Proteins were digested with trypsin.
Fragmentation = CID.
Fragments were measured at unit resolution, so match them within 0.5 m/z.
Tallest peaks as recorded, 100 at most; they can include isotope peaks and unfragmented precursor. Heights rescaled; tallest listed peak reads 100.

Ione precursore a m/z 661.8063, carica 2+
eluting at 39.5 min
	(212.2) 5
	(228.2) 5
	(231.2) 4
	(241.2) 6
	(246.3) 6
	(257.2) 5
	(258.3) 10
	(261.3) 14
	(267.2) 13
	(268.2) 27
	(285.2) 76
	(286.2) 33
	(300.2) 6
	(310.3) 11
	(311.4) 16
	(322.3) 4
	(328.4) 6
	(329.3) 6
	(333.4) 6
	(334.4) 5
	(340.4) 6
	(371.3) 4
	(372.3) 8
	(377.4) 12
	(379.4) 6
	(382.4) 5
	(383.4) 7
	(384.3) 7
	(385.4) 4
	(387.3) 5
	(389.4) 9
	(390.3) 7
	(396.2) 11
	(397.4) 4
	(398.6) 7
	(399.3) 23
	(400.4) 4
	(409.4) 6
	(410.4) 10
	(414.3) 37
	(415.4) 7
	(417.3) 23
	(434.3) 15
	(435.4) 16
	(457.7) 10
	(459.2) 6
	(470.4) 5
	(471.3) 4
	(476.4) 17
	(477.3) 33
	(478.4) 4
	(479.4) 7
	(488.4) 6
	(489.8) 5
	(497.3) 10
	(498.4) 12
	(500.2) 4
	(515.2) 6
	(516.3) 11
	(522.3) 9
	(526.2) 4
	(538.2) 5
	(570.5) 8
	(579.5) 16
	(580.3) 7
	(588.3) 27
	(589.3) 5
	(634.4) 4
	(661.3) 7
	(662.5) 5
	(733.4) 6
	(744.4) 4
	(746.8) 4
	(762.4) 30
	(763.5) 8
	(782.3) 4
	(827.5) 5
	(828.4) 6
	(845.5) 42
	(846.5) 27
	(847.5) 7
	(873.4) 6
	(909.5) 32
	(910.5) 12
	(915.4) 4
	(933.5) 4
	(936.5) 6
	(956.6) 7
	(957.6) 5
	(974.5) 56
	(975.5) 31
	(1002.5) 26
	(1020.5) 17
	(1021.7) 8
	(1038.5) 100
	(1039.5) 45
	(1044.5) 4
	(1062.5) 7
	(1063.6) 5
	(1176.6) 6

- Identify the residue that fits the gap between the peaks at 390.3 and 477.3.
  Peak-to-peak difference 87.0; matches serine (S), residue mass 87.0.

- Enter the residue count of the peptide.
  The peptide has 12 residues.

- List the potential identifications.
  FHEM(+15.99)TALSEGGK (prob. 99%)

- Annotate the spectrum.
  261.3 y3, 390.3 y4, 477.3 y5, 762.4 y8, 909.5 y9, 1038.5 y10, 588.3 y11++, 285.2 b2, 414.3 b3, 733.4 b6, 846.5 b7, 933.5 b8, 1062.5 b9, 1176.6 b11, 372.3 y4-H2O, 744.4 y8-H2O, 1020.5 y10-H2O, 579.5 y11-H2O++, 267.2 b2-H2O, 268.2 b2-NH3, 396.2 b3-H2O, 828.4 b7-H2O, 915.4 b8-H2O, 1044.5 b9-H2O, 257.2 a2, 634.4 a5, 397.4 b3-H2O M+1, 415.4 b3 M+1, 478.4 y5 M+1, 763.5 y8 M+1, 847.5 b7 M+1, 910.5 y9 M+1, 1021.7 y10-H2O M+1, 1039.5 y10 M+1, 1063.6 b9 M+1